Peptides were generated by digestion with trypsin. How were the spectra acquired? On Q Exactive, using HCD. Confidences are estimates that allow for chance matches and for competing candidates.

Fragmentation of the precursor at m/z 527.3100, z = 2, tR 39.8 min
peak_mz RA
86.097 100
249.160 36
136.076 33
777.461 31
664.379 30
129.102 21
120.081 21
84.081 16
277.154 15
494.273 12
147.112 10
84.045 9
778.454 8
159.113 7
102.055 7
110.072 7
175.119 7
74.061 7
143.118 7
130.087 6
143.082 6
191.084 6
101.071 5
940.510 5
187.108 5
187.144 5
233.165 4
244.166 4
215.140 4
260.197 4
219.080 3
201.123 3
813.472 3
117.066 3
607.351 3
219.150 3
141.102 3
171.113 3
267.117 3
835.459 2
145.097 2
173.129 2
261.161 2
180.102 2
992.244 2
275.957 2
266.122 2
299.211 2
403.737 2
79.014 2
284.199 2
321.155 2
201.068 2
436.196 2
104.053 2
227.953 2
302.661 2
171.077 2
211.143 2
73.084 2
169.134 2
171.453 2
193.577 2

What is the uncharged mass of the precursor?
The calculation (m/z − 1.00728) × 2 returns 1052.605 Da.

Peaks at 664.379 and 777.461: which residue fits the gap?
Observed 113.082, residue mass 113.084, matched to leucine or isoleucine (L/I).

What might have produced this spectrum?
LYIGIGVYR
Estimated confidence: 99%

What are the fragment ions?
L/I immonium = 86.097 | Y immonium = 136.076 | internal IG-CO = 143.118 | internal IG = 171.113 | y1+ = 175.119 | a2+ = 249.160 | b2+ = 277.154 | internal IGI = 284.199 | y2-NH3+ = 321.155 | y4+ = 494.273 | y5+ = 607.351 | y6+ = 664.379 | y7+ = 777.461 | y8+ = 940.510